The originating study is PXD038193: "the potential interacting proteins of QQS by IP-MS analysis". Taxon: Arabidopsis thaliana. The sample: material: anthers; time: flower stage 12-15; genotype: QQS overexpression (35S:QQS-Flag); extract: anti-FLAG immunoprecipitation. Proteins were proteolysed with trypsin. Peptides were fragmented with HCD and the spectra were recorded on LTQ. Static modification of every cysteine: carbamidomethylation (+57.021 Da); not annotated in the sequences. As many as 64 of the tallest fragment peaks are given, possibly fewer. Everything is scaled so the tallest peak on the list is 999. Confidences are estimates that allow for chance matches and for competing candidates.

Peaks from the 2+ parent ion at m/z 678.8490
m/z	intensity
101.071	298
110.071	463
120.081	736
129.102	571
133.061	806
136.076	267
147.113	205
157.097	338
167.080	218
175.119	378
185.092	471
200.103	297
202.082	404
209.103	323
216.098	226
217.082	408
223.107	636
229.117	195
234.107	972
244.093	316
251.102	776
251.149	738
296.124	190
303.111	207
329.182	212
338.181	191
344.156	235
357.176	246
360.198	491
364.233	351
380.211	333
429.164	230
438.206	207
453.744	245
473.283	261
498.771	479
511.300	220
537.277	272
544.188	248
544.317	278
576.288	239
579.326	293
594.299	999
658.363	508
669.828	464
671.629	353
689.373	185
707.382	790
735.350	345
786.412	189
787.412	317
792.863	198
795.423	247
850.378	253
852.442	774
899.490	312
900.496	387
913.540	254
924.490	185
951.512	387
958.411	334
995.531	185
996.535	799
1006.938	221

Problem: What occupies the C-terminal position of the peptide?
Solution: Asparagine, N.

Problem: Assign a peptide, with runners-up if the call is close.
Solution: {"LHLTNPTFAQTN": 0.99}

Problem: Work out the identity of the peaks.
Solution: 101.071 (imm(Q)); 110.071 (imm(H)); 120.081 (imm(F)); 133.061 (y1); 216.098 (y2-H2O); 217.082 (y2-NH3); 234.107 (y2); 251.149 (b2); 329.182 (internal-LTN); 344.156 (y3-H2O); 364.233 (b3); 380.211 (b7-H2O++); 453.744 (b8-H2O++); 579.326 (b5); 658.363 (b6-H2O); 924.490 (b8); 995.531 (b9)

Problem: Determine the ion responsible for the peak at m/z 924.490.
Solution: Peak at m/z 924.490, assigned b8: the first 8 residues (LHLTNPTF), charge 1+.

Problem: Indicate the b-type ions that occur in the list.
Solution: b2, b3, b5, b8 and b9.

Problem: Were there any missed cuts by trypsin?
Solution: No, none.